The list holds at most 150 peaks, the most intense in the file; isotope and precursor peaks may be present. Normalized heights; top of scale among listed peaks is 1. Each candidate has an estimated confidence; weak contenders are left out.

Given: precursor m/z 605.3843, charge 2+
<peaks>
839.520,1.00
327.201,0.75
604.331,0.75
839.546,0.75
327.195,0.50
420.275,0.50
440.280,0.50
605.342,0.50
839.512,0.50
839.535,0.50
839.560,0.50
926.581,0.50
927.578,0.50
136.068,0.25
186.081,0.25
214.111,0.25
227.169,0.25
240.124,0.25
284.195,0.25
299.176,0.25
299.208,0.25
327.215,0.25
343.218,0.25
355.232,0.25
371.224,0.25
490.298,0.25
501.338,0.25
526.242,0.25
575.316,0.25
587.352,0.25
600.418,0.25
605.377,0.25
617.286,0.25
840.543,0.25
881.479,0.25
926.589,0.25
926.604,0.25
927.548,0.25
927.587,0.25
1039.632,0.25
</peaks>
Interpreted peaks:
y9²⁺: 420.275
y9: 839.535
y10: 926.581
b3: 284.195
AGLL internal: 355.232
b4: 371.224
y5: 501.338
y6: 600.418
precursor²⁺: 605.377
y9 M+1: 840.543
y11: 1039.632
Putative IDs:
* VALSPAAVAGLLK (prob. 90%)
Modified residues: none | Calculated mass: 1208.7493 Da | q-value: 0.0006 | Protein's organism: Chlamydomonas reinhardtii | Stretches of unproven order: V1-A2, P5-A7, A9-K13

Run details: The sample analysed here came from Chlamydomonas reinhardtii. Protease: trypsin. The measurements were made on TripleTOF 5600.